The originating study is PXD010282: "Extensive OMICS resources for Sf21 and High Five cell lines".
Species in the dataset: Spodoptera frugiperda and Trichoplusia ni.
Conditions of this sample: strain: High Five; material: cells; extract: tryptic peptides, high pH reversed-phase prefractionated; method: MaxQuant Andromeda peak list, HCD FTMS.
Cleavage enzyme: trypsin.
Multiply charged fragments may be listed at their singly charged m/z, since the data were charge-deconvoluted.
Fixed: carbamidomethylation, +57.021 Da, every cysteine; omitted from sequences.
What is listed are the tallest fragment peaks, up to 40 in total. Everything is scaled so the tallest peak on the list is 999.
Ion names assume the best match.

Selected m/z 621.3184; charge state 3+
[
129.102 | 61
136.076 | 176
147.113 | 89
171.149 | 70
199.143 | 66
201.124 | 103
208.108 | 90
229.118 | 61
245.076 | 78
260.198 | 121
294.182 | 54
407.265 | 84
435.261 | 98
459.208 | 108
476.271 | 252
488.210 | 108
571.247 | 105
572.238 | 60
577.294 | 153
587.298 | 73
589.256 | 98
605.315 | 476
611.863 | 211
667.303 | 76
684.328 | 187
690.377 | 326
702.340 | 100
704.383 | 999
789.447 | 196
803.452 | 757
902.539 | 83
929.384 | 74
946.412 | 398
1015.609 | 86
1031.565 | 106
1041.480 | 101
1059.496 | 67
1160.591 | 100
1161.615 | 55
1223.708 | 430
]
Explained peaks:
m/z 129.102: y1-H2O+
m/z 147.113: y1+
m/z 171.149: int VV-CO
m/z 199.143: int VV
m/z 201.124: int DI-CO
m/z 229.118: int DI
m/z 245.076: int ED
m/z 260.198: y2+
m/z 459.208: int TIED
m/z 476.271: y4+
m/z 488.210: b5+
m/z 571.247: b6-H2O+
m/z 587.298: y5-H2O+
m/z 589.256: b6+
m/z 605.315: y5+
m/z 684.328: b7-H2O+
m/z 702.340: b7+
m/z 704.383: y6+
m/z 803.452: y7+
m/z 929.384: b9-NH3+
m/z 946.412: b9+
m/z 1031.565: y9+
m/z 1041.480: b10-H2O+
m/z 1059.496: b10+
Rank 1: SSANQTIEDIVVESELK
Match probability: 99%
PTMs: none; Chemical formula: C78H132N20O32; Precursor mass error: +0.9 ppm; Explained intensity: 67%; Cleavages seen: 11 of 16; Taxon: Trichoplusia ni; Observed mass: 1860.933 Da